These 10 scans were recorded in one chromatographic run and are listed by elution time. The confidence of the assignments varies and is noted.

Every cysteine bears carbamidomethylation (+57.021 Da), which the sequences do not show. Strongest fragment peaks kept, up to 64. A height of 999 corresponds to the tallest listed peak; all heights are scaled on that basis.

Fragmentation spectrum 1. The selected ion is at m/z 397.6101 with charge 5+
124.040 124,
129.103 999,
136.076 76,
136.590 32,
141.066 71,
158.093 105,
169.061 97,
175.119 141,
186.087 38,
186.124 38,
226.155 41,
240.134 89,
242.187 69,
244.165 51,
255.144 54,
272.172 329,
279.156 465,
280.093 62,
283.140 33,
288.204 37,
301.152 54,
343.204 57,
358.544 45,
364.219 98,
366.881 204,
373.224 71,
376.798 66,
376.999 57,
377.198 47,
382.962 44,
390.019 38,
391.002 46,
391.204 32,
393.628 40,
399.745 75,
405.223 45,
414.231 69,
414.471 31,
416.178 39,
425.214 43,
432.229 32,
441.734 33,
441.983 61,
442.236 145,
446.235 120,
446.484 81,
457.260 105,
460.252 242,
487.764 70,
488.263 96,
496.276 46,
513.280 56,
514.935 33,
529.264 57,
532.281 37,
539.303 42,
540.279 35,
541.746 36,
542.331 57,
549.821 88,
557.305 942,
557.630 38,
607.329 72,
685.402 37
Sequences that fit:
1. NAQKSNQN(+0.98)GKDLKPSTPR (0.95)
Bonds covered: 13 of 17
Labelled peaks: 175.119 = y1 +R | 272.172 = y2 +P | 136.590 = y2^2 | 373.224 = y3 +T | 460.252 = y4 +S | 557.305 = y5 +P | 279.156 = y5^2 | 685.402 = y6 +K | 343.204 = y6^2 | 399.745 = y7^2 +L | 457.260 = y8^2 +D | 549.821 = y10^2 +GK | 366.881 = y10^3 | 607.329 = y11^2 +N(+0.98) | 405.223 = y11^3 | 514.935 = y14^3 +SNQ | 557.630 = y15^3 +K | 186.087 = b2 +NA | 442.236 = b4 +QK | 255.144 = y2-NH3 | 540.279 = y5-NH3 | 169.061 = b2-NH3 | 425.214 = b4-NH3 | 158.093 = a2 | 186.124 = internal-GK | 226.155 = internal-KP | 242.187 = internal-LK | 301.152 = internal-N(+0.98)GK | 416.178 = internal-N(+0.98)GKD

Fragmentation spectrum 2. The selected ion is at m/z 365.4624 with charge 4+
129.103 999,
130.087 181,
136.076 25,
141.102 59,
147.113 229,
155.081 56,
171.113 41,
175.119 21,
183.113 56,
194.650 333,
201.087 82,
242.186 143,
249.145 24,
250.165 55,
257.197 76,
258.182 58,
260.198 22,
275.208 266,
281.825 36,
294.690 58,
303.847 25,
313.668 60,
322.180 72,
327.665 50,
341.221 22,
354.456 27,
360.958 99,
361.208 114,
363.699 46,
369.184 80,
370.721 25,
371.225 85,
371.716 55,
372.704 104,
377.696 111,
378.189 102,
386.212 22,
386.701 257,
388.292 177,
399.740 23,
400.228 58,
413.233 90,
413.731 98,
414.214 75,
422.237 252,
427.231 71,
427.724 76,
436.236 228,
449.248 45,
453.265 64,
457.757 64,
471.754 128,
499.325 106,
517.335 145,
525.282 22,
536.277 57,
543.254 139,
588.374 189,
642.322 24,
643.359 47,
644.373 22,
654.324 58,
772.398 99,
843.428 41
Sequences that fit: none found

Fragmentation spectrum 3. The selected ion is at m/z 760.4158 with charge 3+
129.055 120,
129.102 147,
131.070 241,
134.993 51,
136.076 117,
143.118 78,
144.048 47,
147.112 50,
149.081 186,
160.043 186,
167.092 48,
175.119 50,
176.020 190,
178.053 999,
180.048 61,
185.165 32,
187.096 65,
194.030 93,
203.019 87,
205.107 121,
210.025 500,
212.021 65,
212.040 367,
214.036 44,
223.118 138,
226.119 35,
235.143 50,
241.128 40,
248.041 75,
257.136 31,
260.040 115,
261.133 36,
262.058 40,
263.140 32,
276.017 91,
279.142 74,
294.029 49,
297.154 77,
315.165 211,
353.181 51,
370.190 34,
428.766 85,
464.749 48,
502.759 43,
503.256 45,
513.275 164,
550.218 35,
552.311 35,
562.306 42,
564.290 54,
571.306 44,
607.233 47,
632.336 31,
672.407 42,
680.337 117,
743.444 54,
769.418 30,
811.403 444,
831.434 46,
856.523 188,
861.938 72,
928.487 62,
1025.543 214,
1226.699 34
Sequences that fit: unassigned

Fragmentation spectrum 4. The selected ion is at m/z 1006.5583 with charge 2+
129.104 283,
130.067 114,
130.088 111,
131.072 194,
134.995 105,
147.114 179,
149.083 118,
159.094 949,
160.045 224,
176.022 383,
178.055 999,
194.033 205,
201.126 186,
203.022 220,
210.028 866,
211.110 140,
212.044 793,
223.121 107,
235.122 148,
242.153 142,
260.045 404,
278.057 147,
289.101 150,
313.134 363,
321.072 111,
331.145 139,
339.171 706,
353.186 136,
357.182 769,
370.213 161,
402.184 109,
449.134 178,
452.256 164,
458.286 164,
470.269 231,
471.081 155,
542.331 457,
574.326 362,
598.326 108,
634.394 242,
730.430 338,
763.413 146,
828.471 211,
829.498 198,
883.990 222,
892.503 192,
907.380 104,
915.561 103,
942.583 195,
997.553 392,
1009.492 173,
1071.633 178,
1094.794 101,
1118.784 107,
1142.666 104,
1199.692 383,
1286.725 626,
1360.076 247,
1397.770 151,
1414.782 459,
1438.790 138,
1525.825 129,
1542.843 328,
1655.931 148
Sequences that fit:
1. QVQLQQSGAELVRPGSSVK as its M+1 isotope (0.90)
Bonds covered: 13 of 18
Labelled peaks: 147.114 = y1 +K | 574.326 = y6 | 730.430 = y7 +R | 829.498 = y8 +V | 942.583 = y9 +L | 1071.633 = y10 +E | 1142.666 = y11 +A | 1199.692 = y12 +G | 1286.725 = y13 +S | 1414.782 = y14 +Q | 1542.843 = y15 +Q | 1655.931 = y16 +L | 828.471 = y16^2 | 892.503 = y17^2 +Q | 129.104 = y1-H2O | 130.088 = y1-NH3 | 1397.770 = y14-NH3 | 1525.825 = y15-NH3 | 763.413 = y15-NH3^2 | 883.990 = y17-NH3^2 | 211.110 = b2-NH3 | 339.171 = b3-NH3 | 452.256 = b4-NH3 | 997.553 = precursor-NH3^2 | 370.213 = internal-QLQ

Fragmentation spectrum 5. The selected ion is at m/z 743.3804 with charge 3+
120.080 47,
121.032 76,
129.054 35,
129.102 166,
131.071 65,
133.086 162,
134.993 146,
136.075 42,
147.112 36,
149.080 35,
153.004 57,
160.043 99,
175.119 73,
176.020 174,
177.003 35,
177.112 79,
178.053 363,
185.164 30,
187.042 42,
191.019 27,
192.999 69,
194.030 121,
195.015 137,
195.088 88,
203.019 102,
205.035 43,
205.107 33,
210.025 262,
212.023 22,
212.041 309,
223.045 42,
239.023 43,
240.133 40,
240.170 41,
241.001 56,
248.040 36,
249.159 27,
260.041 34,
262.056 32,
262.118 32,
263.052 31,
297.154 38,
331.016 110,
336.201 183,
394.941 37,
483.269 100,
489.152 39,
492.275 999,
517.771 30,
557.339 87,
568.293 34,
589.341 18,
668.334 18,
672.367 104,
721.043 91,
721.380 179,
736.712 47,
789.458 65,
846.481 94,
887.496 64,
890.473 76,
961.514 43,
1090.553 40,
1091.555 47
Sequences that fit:
1. SALRVTFDAETM(+15.99)SKDSPVVR as its M+3 isotope (0.90)
Bonds covered: 8 of 19
Labelled peaks: 175.119 = y1 +R | 557.339 = y5 | 672.367 = y6 +D | 887.496 = y8 +SK | 517.771 = y9^2 +M(+15.99) | 568.293 = y10^2 +T | 668.334 = y12^2 +AE | 890.473 = b8 | 961.514 = b9 +A | 1090.553 = b10 +E | 721.043 = precursor-CH4SO^3 | 120.080 = immonium F | 721.380 = precursor-CH4SO^3+i | 1091.555 = b10+i

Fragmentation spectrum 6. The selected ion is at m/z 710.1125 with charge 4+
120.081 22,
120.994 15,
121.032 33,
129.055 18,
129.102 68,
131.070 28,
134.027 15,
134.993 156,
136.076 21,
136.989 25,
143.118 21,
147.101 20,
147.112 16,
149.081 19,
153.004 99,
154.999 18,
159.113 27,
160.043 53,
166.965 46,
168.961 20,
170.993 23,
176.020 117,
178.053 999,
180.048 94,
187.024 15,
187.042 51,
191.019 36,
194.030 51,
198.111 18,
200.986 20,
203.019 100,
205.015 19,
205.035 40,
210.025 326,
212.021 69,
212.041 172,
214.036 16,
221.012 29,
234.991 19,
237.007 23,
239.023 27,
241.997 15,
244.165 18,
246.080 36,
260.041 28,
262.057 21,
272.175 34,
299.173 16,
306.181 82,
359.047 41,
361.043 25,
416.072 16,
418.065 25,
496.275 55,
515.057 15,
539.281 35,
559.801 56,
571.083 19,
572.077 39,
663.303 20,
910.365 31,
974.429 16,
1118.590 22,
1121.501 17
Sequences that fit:
1. IRKGVSASSVPFTPSSPLLSCSQEGSR as its M+3 isotope (0.50)
2. anything else (0.50)
Labelled peaks: 663.303 = y6 | 910.365 = y8 +SC | 120.081 = immonium F

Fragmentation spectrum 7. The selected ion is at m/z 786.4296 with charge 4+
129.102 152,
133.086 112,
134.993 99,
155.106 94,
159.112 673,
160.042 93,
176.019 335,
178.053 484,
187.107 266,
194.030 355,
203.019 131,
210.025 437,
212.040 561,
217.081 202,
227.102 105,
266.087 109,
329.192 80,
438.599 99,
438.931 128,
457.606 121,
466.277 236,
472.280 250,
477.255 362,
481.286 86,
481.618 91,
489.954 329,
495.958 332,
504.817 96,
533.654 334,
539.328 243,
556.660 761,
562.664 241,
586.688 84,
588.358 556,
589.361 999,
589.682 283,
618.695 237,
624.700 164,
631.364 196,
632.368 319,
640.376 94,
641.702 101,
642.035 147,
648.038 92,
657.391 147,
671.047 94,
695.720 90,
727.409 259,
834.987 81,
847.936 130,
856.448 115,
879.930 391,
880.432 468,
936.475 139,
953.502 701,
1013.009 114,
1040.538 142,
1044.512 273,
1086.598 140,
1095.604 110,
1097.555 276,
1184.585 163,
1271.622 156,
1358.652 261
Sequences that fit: unassigned

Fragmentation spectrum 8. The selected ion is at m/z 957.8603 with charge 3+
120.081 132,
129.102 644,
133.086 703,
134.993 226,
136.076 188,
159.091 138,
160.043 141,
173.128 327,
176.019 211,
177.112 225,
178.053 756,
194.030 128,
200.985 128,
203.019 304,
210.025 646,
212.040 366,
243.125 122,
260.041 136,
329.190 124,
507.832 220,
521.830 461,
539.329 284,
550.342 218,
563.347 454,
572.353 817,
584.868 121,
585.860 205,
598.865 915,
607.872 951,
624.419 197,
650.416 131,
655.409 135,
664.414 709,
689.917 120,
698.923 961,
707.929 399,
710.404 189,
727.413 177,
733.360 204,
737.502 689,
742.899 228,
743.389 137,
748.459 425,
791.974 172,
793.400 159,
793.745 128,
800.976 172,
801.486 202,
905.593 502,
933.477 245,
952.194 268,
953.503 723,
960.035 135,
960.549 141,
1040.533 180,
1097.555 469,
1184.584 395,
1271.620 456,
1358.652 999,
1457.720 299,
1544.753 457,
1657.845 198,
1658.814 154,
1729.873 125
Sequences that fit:
1. GR(+14.02)GILILPAHTALSVSSSGSPESTPLGPR (0.80)
2. anything else (0.20)
Labelled peaks: 329.190 = y3 +GPR | 539.329 = y5 +PL | 727.413 = y7 +ST | 953.503 = y9 +PE | 1040.533 = y10 +S | 1097.555 = y11 +G | 1184.584 = y12 +S | 1271.620 = y13 +S | 1358.652 = y14 +S | 1457.720 = y15 +V | 1544.753 = y16 +S | 1657.845 = y17 +L | 624.419 = b6 | 737.502 = b7 +L | 905.593 = b9 +PA | 521.830 = b10^2 +H | 572.353 = b11^2 +T | 607.872 = b12^2 +A | 664.414 = b13^2 +L | 707.929 = b14^2 +S | 800.976 = b16^2 +VS | 960.035 = b20^2 | 563.347 = b11-H2O^2 | 598.865 = b12-H2O^2 | 655.409 = b13-H2O^2 | 698.923 = b14-H2O^2 | 748.459 = b15-H2O^2 | 791.974 = b16-H2O^2 | 952.194 = precursor-NH3^3

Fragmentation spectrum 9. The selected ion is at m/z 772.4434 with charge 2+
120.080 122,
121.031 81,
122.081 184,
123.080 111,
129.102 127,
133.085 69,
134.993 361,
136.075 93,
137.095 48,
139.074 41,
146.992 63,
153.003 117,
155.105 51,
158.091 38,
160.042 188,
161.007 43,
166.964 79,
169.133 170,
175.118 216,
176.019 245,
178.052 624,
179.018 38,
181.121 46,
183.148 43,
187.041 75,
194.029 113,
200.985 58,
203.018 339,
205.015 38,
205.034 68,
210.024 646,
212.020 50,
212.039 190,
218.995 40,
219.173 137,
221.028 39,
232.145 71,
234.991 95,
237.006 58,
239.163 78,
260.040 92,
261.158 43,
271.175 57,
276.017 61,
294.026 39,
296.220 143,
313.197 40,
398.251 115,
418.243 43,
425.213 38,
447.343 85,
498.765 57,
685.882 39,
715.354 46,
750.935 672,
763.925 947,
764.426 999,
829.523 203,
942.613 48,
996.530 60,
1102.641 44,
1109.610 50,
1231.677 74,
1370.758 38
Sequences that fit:
1. (+43.01)-LRECLPLAIFLR (0.65)
2. anything else (0.35)
Labelled peaks: 175.118 = y1 +R | 829.523 = y7 | 942.613 = y8 +L | 1102.641 = y9 +C | 1231.677 = y10 +E | 313.197 = b2 +(+43.01)-LR | 715.354 = b5 +ECL | 996.530 = b8 +PLA | 498.765 = b8^2 | 1109.610 = b9 +I | 158.091 = y1-NH3 | 271.175 = y2-NH3 | 418.243 = y3-NH3 | 1370.758 = y11-NH3 | 685.882 = y11-NH3^2 | 425.213 = b3-NH3 | 129.102 = a1 | 763.925 = precursor-NH3^2 | 120.080 = immonium F | 764.426 = precursor-NH3^2+i

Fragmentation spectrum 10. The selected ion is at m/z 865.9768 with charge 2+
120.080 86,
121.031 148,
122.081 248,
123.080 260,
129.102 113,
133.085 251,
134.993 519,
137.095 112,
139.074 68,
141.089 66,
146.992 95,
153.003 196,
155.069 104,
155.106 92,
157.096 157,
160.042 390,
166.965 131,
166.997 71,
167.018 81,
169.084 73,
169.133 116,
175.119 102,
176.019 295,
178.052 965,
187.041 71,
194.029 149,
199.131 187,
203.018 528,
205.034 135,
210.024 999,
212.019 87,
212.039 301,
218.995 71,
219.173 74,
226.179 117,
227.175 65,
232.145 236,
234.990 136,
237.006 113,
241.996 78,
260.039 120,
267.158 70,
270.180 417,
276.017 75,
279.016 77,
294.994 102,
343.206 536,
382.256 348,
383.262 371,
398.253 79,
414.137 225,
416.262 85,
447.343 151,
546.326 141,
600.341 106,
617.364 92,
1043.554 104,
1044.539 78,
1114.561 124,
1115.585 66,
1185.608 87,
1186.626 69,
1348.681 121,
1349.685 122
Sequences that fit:
1. (+43.01)-LLIYAASNLESGIPAR (0.90)
Bonds covered: 9 of 15
Labelled peaks: 175.119 = y1 +R | 343.206 = y3 +PA | 600.341 = y6 +SGI | 1043.554 = y10 | 1185.608 = y12 +AA | 1348.681 = y13 +Y | 157.096 = b1 +(+43.01)-L | 270.180 = b2 +L | 383.262 = b3 +I | 546.326 = b4 +Y | 617.364 = b5 +A | 1114.561 = b10-NH3 | 129.102 = a1 | 1349.685 = y13+i

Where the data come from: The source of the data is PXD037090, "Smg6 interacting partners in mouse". The biological source of the sample is Mus musculus. Peptides were produced with trypsin as the protease. These are HCD spectra acquired on LTQ Orbitrap Elite.